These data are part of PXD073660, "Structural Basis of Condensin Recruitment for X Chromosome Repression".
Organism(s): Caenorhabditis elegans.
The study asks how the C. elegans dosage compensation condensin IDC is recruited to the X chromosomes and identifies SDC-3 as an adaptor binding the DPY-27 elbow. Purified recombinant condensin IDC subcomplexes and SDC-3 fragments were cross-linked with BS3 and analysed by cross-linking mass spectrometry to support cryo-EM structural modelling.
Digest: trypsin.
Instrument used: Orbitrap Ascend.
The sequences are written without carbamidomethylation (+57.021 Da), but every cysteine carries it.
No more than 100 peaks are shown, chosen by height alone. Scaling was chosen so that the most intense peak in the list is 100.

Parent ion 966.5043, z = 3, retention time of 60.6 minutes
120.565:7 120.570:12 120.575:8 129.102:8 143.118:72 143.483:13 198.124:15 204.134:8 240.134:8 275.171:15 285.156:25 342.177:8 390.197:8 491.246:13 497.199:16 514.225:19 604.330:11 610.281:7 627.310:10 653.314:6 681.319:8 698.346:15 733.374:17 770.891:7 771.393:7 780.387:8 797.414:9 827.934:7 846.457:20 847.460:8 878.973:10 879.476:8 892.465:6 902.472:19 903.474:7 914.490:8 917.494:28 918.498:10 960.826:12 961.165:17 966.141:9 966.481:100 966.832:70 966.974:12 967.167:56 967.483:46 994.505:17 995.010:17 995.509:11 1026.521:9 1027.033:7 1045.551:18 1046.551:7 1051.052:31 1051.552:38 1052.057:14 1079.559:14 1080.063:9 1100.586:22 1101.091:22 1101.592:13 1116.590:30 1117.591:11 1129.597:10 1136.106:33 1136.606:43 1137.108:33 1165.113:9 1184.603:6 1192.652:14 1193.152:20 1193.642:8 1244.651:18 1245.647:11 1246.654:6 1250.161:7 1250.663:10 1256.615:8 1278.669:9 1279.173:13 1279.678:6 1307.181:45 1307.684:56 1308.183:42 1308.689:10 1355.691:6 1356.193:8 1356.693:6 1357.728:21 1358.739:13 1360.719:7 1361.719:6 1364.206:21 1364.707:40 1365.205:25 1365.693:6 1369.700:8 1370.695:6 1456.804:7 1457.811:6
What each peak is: no assignments
Candidate: unknown
Observed mass: 2896.491 Da